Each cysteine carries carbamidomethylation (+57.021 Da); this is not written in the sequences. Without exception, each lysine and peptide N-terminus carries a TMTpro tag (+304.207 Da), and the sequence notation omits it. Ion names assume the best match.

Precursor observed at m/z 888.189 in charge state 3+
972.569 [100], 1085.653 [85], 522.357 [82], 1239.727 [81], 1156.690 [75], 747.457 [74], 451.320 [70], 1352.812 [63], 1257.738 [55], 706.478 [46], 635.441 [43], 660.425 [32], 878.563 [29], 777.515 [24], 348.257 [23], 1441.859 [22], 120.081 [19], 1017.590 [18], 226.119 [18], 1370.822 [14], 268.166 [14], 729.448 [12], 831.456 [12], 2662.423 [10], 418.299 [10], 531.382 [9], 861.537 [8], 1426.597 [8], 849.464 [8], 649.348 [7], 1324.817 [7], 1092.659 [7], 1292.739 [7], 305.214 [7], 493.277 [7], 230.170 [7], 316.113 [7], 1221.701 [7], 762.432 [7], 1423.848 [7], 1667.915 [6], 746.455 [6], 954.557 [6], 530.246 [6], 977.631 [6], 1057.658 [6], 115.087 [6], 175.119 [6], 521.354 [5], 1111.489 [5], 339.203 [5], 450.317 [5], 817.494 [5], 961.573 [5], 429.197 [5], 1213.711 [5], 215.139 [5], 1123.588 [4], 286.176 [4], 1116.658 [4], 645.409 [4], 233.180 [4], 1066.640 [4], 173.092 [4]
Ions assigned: 173.092 internal AT, 215.139 internal TL, 226.119 internal PQ, 268.166 internal LAT-H2O, 286.176 internal LAT, 305.214 whole tag, 316.113 internal AED, 339.203 internal PQL, 418.299 b1, 429.197 internal LAED, 451.320 y1, 522.357 y2, 531.382 b2, 635.441 y3, 660.425 b3, 706.478 y4, 729.448 b4-H2O, 747.457 b4, 777.515 y5, 861.537 y6-NH3, 878.563 y6, 954.557 b6-H2O, 972.569 b6, 977.631 y7, 1057.658 a7, 1085.653 b7, 1092.659 y8, 1156.690 b8, 1221.701 y9, 1239.727 b9-H2O, 1257.738 b9, 1292.739 y10, 1352.812 b10-H2O, 1370.822 b10, 1423.848 b11-H2O, 1441.859 b11, 1667.915 b13-H2O
Proposed sequence: LLESPQLATLAEDVTAALAK
Est. probability: 99%
Calculated mass: 2661.5450 Da
Explained intensity: 84%
Backbone bonds with an ion: 18 of 19
From protein: Microtubule-associated protein 2 (Map2, P15146)
Protein's organism: Rattus norvegicus
Termini: one end was not made by the enzyme

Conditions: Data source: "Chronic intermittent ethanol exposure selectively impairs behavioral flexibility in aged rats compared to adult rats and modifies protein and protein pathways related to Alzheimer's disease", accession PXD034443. Species: Rattus norvegicus. Experimental condition: material: hippocampus; time: aged (70 weeks old at start); tmt mix: ethanol gavage and water gavage rats; fraction: 10. Proteolysis was carried out with trypsin. Instrument: Q Exactive HF.